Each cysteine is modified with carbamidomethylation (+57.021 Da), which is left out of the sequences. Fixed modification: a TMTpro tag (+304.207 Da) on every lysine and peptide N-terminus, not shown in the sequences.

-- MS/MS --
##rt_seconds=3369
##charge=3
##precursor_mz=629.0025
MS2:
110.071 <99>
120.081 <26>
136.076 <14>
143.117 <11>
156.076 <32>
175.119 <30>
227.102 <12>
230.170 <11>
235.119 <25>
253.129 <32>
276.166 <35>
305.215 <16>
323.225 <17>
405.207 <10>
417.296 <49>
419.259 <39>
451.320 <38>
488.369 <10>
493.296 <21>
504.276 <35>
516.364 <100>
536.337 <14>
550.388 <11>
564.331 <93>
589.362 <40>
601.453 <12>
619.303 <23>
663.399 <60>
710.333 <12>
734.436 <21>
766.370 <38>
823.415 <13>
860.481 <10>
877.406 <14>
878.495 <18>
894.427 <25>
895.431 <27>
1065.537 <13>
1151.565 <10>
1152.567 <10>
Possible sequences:
1) TSAVASGLQFDVETR [0.99]
PTMs: only the fixed ones | Monoisotopic mass: 1883.9913 Da | Share of listed intensity explained: 48% | Bonds covered: 12 of 14 | Protein's organism: Homo sapiens | Neutral mass: 1883.986 Da
Peak identities:
b3+: 564.33
b4+: 663.40
y6+: 766.37
y2+: 276.17
y4+: 504.28
y1+: 175.12
y7+ isotope: 895.43
Imm-F: 120.08
y7+: 894.43
y5+: 619.30
b2+: 493.30
b5+: 734.44
b7+: 878.50
tag ion: 305.22
a3+: 536.34
y7-NH3+: 877.41
b7-H2O+: 860.48
y10+ isotope: 1152.57
y3+: 405.21
y10+: 1151.57

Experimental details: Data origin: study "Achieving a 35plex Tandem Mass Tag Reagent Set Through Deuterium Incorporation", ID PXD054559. The sample comes from Homo sapiens. Cell lysis in 8 M urea/EPPS, reduction (TCEP), alkylation (iodoacetamide), chloroform-methanol precipitation, Lys-C/trypsin digestion, TMTpro/TMTproD labelling with bridge channel, pooling, Sep-Pak desalting; Orbitrap Exploris 480 / Eclipse LC-MS/MS. Experimental condition: material: cells. The digest was prepared with trypsin. Peptides were fragmented with HCD.